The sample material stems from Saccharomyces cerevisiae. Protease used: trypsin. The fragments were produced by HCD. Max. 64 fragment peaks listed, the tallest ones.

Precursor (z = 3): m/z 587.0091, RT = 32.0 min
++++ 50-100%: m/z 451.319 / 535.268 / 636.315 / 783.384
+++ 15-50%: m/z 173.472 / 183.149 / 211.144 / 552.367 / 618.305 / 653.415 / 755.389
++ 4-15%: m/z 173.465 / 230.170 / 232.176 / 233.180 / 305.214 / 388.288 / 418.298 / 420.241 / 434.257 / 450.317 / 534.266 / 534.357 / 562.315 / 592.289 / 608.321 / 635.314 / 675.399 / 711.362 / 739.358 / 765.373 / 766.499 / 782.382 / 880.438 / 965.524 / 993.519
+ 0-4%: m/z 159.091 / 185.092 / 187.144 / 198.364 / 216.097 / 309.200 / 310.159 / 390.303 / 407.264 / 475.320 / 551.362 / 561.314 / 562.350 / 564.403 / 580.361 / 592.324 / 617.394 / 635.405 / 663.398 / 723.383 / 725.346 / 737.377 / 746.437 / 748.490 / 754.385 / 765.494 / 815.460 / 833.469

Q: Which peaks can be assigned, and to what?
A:
int PL-CO	183.149
int PL	211.144
whole tag	305.214
b1+	420.241
y1+	451.319
y2-H2O+	534.357
b2+	535.268
y2+	552.367
a3+	608.321
b3-H2O+	618.305
y3-H2O+	635.405
b3+	636.315
y3+	653.415
y4-H2O+	748.490
a4+	755.389
b4-H2O+	765.373
y4+	766.499
b4+	783.384
b5+	880.438
a6+	965.524
b6+	993.519

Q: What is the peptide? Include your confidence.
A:
#1 (+304.21)-DDTFPLLTTK(+304.21) (prob. 0.99)

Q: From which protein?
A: Thymidylate synthase (CDC21, P06785), residues 50 to 59.

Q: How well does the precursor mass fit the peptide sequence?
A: The error is +1.7 ppm relative to the theoretical m/z of 587.0081.

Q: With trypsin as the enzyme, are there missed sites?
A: No site was missed.

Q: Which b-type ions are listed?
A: b1, b2, b3, b4, b5 and b6.